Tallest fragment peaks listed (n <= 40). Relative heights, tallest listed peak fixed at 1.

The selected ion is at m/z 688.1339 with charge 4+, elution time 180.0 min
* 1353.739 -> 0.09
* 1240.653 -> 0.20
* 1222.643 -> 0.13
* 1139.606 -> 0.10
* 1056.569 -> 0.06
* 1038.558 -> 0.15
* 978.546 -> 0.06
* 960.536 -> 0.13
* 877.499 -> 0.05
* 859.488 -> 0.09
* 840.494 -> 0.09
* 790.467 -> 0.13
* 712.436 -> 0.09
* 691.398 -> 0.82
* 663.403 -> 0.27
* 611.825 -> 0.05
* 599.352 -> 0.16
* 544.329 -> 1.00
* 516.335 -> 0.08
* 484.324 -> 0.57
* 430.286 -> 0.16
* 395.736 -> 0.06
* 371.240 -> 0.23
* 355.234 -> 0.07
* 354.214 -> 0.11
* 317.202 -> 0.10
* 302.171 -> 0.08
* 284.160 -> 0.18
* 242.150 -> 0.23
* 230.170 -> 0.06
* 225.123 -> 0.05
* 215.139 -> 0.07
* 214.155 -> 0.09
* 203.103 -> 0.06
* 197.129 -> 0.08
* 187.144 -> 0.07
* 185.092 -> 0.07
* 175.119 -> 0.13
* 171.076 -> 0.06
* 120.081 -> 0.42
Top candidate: [+229.1629]-SLNFVSTLLQITM[+15.9949]SEQLDLPVR
Match confidence: confident
Monoisotopic mass: 2748.4935 Da
Error: +4.7 ppm
Backbone bonds with an ion: 14 of 21
Protein match: Importin-7 (IPO7, O95373)
Position in protein: 32-53
Organism: Homo sapiens
Neutral mass: 2748.506 Da
Fragment ions:
120.081 F immonium
175.119 y1
187.144 int TL-CO
197.129 int PV
214.155 int LQ-CO
215.139 int TL
230.170 tag ion
242.150 int LQ
284.160 int STL-H2O
302.171 int STL
317.202 b1
354.214 y3-NH3
355.234 int LLQ
371.240 y3
430.286 b2
484.324 y4
516.335 a3
544.329 b3
599.352 y5
663.403 a4
691.398 b4
712.436 y6
790.467 b5
840.494 y7
859.488 b6-H2O
877.499 b6
960.536 b7-H2O
978.546 b7
1038.558 y9-H2O
1056.569 y9
1139.606 y10-CH4SO
1240.653 y11-CH4SO
1353.739 y12-CH4SO

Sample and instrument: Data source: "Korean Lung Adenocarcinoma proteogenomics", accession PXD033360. This sample is of Homo sapiens origin. Experimental condition: material: lung tissue; clinical group: never-smoker lung adenocarcinoma without EGFR or ALK alteration; extract: tryptic peptides, high-pH reversed-phase fraction, global proteome; fraction: 7. Proteolysis was carried out with trypsin. Instrument and fragmentation method: Q Exactive, HCD.